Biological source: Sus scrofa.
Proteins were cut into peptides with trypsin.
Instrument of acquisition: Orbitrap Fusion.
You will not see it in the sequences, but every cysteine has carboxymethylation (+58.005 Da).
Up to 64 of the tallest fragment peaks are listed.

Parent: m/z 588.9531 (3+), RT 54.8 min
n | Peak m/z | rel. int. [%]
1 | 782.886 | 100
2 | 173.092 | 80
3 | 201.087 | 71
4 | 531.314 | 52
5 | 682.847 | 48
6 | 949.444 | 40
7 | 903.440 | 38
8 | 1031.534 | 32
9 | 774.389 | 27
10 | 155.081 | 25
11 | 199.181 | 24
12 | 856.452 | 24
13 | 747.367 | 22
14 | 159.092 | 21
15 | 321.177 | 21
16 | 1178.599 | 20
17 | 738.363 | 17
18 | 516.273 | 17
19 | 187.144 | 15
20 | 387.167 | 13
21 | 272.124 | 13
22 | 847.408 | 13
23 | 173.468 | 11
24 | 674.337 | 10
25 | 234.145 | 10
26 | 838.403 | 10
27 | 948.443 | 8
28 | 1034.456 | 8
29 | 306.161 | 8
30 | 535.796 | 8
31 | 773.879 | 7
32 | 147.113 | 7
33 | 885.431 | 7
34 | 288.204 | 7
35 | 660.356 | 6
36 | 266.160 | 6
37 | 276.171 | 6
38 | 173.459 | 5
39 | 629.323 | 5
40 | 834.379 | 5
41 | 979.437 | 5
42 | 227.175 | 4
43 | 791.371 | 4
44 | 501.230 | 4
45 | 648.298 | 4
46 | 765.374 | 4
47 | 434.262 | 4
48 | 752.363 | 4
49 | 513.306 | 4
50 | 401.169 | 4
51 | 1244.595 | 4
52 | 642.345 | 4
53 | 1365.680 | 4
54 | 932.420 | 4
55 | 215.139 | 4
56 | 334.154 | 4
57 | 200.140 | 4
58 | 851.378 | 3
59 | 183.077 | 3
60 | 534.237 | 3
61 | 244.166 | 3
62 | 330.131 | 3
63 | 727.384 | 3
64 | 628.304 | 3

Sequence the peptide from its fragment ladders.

The neutral mass calculated from the precursor m/z 588.9531 and charge 3+ is 1763.837 Da.

The y series goes from the C-terminus, and its starting value is water plus a proton (19.018):
y1 147.113: +128.095 = K
y2 234.145: +87.032 = S
y3 321.177: +87.032 = S
y4 434.262: +113.085 = L/I
y5 531.314: +97.052 = P
y6 660.356: +129.042 = E
y8 903.440: +243.084 = a gap consistent with D + Q, or E + N, or G + W
y9 1031.534: +128.094 = K
y10 1178.599: +147.065 = F
The last y ion falls 586.25 short of MH+, which corresponds to an open gap

b series, read from the N-terminus, starting from a proton (1.007):
b2 201.087: +200.080 = a gap consistent with A + E
b3 272.124: +71.037 = A
b4 401.169: +129.045 = E

The complement of y 1178.599 lies 186.08 from b 401.169: W

So far the sequence reads <gap 200.080>AEWFK<gap 243.084>EPLSSK, with masses in place of the unread parts. Mass does not tell L from I, so L stands for either.

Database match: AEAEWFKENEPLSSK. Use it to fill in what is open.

The gap of 200.080 is AE, calculated 200.080.
The gap of 243.084 is EN, calculated 243.086.
The peptide's calculated mass is 1763.837 Da.

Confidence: 0.99
Assigned peaks:
ion	m/z
y1	147.113
imm W	159.092
a2	173.092
b2-H2O	183.077
b2	201.087
y2	234.145
y5^2	266.160
b3	272.124
int(FK)	276.171
int(WF-CO)	306.161
y3	321.177
int(EAE)	330.131
int(WF)	334.154
int(AEW)	387.167
b4	401.169
y4	434.262
int(KENE)	501.230
y5-H2O	513.306
y9^2	516.273
y5	531.314
int(AEWF)	534.237
y6-H2O	642.345
y6	660.356
y11-NH3^2	674.337
y11^2	682.847
y12-H2O^2	738.363
y12^2	747.367
y13-H2O^2	773.879
y13^2	782.886
y14-H2O^2	838.403
y14^2	847.408
y8-H2O	885.431
y8	903.440
y9	1031.534
y10	1178.599